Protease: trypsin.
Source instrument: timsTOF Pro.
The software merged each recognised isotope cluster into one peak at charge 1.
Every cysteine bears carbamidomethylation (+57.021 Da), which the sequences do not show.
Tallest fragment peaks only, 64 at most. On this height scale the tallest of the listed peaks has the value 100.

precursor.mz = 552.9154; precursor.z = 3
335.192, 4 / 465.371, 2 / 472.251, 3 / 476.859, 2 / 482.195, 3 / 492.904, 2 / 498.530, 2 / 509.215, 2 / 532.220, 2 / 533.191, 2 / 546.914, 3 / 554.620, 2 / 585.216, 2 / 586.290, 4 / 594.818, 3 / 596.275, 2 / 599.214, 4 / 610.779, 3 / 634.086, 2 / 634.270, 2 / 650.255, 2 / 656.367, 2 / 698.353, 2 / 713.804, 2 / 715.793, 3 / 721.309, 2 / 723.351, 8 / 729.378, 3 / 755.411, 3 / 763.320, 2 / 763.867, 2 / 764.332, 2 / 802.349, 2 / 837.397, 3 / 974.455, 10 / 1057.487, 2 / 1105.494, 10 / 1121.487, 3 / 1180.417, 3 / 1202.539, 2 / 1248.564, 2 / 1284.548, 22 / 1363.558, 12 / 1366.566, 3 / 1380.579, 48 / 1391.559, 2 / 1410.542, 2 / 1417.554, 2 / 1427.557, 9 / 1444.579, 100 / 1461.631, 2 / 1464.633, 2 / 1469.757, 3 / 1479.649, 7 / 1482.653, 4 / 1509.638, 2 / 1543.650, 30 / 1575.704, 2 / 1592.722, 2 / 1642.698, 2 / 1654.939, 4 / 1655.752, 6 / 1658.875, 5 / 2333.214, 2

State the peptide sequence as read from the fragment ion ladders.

In neutral form, the 3+ precursor at m/z 552.9154 has a mass of 1655.724 Da.

y ions in order from the C-terminus, measured from water plus a proton (19.018):
y ion 335.192: +316.174 = a stretch that the mass alone does not identify
y ion 472.251: +137.059 = H
y ion 586.290: +114.039 = N
y ion 723.351: +137.061 = H
y ion 837.397: +114.046 = N
y ion 974.455: +137.058 = H
y ion 1121.487: +147.032 = M(+15.99)
y ion 1284.548: +163.061 = Y
y ion 1444.579: +160.031 = C(+57.02)
y ion 1543.650: +99.071 = V
Step from the final y ion to the whole peptide (MH+): 113.08 = L/I

So far the sequence reads LVCYM(+15.99)HNHNH[316.174 Da], with masses in place of the unread parts. Mass does not tell L from I, so L stands for either.

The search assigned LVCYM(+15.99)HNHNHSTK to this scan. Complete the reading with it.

- STK: calculated 316.175, observed 316.174
Peptide mass: 1655.730 Da (calculated).

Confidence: 0.99
Explained peaks: 335.192: y3, 472.251: y4, 482.195: y11^3, 546.914: p-H2O^3, 586.290: y5, 634.270: y10-NH3^2, 723.351: y6, 763.320: y12-H2O^2, 837.397: y7, 974.455: y8, 1057.487: y9-CH4SO, 1121.487: y9, 1284.548: y10, 1380.579: y11-CH4SO, 1391.559: b11-H2O, 1427.557: y11-NH3, 1444.579: y11, 1479.649: y12-CH4SO, 1543.650: y12